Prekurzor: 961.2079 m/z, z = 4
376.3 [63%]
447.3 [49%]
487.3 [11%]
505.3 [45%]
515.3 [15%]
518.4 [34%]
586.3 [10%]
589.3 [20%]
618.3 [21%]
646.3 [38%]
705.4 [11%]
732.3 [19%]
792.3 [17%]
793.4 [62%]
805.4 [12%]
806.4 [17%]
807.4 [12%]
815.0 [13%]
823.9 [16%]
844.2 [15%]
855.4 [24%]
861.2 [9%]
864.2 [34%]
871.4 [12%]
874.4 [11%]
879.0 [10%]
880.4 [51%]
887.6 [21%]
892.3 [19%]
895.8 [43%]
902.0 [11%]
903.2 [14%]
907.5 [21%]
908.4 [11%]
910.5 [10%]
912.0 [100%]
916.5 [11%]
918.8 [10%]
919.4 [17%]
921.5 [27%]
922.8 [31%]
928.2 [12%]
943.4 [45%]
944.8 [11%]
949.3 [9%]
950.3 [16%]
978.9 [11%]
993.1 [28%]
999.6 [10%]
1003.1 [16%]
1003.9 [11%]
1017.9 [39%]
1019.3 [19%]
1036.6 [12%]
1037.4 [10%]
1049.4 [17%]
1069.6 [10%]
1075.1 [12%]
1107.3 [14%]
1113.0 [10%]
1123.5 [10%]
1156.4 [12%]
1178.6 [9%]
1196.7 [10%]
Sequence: (+229.16)-ESASSSTASPPSSS(+79.97)TAIFQPSETVSSTESSLEK(+229.16)
Confidence in the match: less likely
Other candidates: (+229.16)-ESASSSTAS(+79.97)PPSSSTAIFQPSETVSSTESSLEK(+229.16) - less likely; (+229.16)-ESASSSTASPPSSST(+79.97)AIFQPSETVSSTESSLEK(+229.16) - less likely; (+229.16)-ESASSSTASPPSS(+79.97)STAIFQPSETVSSTESSLEK(+229.16) - less likely
Same sequence; the site is what is uncertain.
Peak identities for the leading candidate:
376.3 [63%] (y1)
447.3 [49%] (?)
487.3 [11%] (y2-H2O)
505.3 [45%] (y2)
515.3 [15%] (?)
518.4 [34%] (?)
586.3 [10%] (b4-H2O)
589.3 [20%] (?)
618.3 [21%] (y3)
646.3 [38%] (?)
705.4 [11%] (y4)
732.3 [19%] (?)
792.3 [17%] (y5)
793.4 [62%] (?)
805.4 [12%] (?)
806.4 [17%] (?)
807.4 [12%] (?)
815.0 [13%] (?)
823.9 [16%] (b16-H3PO4^2)
844.2 [15%] (?)
855.4 [24%] (y14^2)
861.2 [9%] (?)
864.2 [34%] (?)
871.4 [12%] (?)
874.4 [11%] (?)
879.0 [10%] (?)
880.4 [51%] (b17-H3PO4^2)
887.6 [21%] (?)
892.3 [19%] (?)
895.8 [43%] (?)
902.0 [11%] (?)
903.2 [14%] (?)
907.5 [21%] (?)
908.4 [11%] (?)
910.5 [10%] (?)
912.0 [100%] (?)
916.5 [11%] (?)
918.8 [10%] (?)
919.4 [17%] (y15^2)
921.5 [27%] (y6)
922.8 [31%] (?)
928.2 [12%] (?)
943.4 [45%] (?)
944.8 [11%] (?)
949.3 [9%] (?)
950.3 [16%] (?)
978.9 [11%] (?)
993.1 [28%] (y16^2)
999.6 [10%] (?)
1003.1 [16%] (b18^2)
1003.9 [11%] (?)
1017.9 [39%] (b19-H3PO4^2)
1019.3 [19%] (?)
1036.6 [12%] (?)
1037.4 [10%] (?)
1049.4 [17%] (?)
1069.6 [10%] (?)
1075.1 [12%] (?)
1107.3 [14%] (?)
1113.0 [10%] (?)
1123.5 [10%] (?)
1156.4 [12%] (?)
1178.6 [9%] (y9-H2O)
1196.7 [10%] (y9)

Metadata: The sample was taken from Homo sapiens. Recorded for this sample: strain: HEK293T; material: cells; extract: phosphopeptide enrichment (Fe-NTA); fraction: 5. Digestion of the proteins employed trypsin. Acquisition: CID on Orbitrap Fusion Lumos. Fragment m/z values are accurate only to about 0.5.